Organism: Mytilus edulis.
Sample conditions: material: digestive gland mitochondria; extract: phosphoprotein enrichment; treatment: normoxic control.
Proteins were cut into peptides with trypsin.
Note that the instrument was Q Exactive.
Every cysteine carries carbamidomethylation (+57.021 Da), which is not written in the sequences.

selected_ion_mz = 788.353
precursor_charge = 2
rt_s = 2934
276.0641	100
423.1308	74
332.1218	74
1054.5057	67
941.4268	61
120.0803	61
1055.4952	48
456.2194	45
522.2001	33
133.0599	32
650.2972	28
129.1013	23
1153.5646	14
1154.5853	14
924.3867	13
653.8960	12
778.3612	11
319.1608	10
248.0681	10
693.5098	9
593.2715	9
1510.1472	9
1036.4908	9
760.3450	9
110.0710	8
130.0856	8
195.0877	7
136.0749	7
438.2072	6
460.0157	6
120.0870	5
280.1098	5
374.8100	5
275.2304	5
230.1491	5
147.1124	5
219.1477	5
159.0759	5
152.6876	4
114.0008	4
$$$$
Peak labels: H immonium (110.07), F immonium (120.08), y1-H2O (129.10), y1-NH3 (130.09), Y immonium (136.07), y1 (147.11), GH internal (195.09), a2 (248.07), b2 (276.06), y3 (319.16), b3 (423.13), y4-H2O (438.21), y4 (456.22), b4 (522.20), y5 (593.27), y6 (650.30), y7-H2O (760.35), y7 (778.36), y8-NH3 (924.39), y8 (941.43), y9-H2O (1036.49), y9 (1054.51), y10 (1153.56)
Best match: DCFVIYQGHHGDK
Match confidence: 0.99
PTMs: only the fixed ones
Calculated mass: 1574.6936 Da
Bonds covered: 10 of 12
Residues whose order the peaks leave open: D1-C2, G11-D12